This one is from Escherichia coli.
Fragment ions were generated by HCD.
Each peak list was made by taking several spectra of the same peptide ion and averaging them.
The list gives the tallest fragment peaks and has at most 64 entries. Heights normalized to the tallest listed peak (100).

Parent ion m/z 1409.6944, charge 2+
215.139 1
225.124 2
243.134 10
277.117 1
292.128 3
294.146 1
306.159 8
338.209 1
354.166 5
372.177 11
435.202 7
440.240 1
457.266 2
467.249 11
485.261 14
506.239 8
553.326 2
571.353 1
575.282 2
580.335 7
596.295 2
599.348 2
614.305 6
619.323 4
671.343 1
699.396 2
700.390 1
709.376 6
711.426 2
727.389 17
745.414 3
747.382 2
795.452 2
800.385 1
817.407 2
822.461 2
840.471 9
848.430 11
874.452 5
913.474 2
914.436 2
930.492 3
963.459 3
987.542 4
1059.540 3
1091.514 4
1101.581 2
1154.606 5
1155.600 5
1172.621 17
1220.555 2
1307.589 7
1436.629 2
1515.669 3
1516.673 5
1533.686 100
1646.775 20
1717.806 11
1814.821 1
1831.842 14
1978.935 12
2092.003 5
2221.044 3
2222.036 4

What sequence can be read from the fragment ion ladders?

The precursor has m/z 1409.6944 and charge 2+, which gives a neutral mass of 2817.374 Da.

From the C-terminus, the y series, with water plus one proton (19.018) as its origin:
y2 306.159: +287.141 = a gap consistent with M + R, or T + W
y3 435.202: +129.043 = E
y4 506.239: +71.037 = A
y5 619.323: +113.084 = L/I
y6 747.382: +128.059 = Q
y7 848.430: +101.048 = T
y8 963.459: +115.029 = D
y9 1091.514: +128.055 = Q
y10 1220.555: +129.041 = E
y11 1307.589: +87.034 = S
y12 1436.629: +129.040 = E
y13 1533.686: +97.057 = P
y14 1646.775: +113.089 = L/I
y15 1717.806: +71.031 = A
y16 1831.842: +114.036 = N
y18 2092.003: +260.161 = a gap consistent with F + L/I
y19 2221.044: +129.041 = E
Step from the final y ion to the whole peptide (MH+): 597.34 = a stretch of undetermined residues

b ions in order from the N-terminus, measured from a proton (1.007):
b2 243.134: +242.127 = a gap consistent with E + L/I, or K + N
b3 372.177: +129.043 = E
b4 485.261: +113.084 = L/I
b6 727.389: +242.128 = a gap consistent with E + L/I, or K + N
b7 840.471: +113.082 = L/I
b8 987.542: +147.071 = F
b9 1101.581: +114.039 = N
b10 1172.621: +71.040 = A

b 485.261 plus y 2221.044 differs from the neutral mass plus two protons by 113.08 = L/I

Sequence with mass gaps: [gap 242.127]ELLELFNALPESEQDTQLAE[gap 287.141]. Leu and Ile weigh the same, so both are written L.

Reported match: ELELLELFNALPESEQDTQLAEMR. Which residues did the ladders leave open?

Gap 242.127 -> EL (242.127)
Gap 287.141 -> MR (287.142)
Peptide mass: 2817.374 Da (calculated).

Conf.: 0.99
Matched peaks: 1533.686 -> y13, 1646.775 -> y14, 1172.621 -> b10, 727.389 -> b6, 1831.842 -> y16, 485.261 -> b4, 1978.935 -> y17, 372.177 -> b3, 1717.806 -> y15, 848.430 -> y7, 467.249 -> b4-H2O, 243.134 -> b2, 840.471 -> b7, 306.159 -> y2, 506.239 -> y4, 1307.589 -> y11, 435.202 -> y3, 580.335 -> b5-H2O, 709.376 -> b6-H2O, 1155.600 -> b10-NH3, 1154.606 -> b10-H2O, 2092.003 -> y18, 354.166 -> b3-H2O, 1516.673 -> y13-H2O M+1, 1091.514 -> y9, 987.542 -> b8, 619.323 -> y5, 2222.036 -> y19 M+1, 963.459 -> y8, 1515.669 -> y13-H2O, 2221.044 -> y19, 747.382 -> y6, 1436.629 -> y12, 822.461 -> b7-H2O, 225.124 -> b2-H2O, 1220.555 -> y10, 699.396 -> a6, 1101.581 -> b9, 457.266 -> a4, 1814.821 -> y16-NH3, 215.139 -> a2, 700.390 -> a6 M+1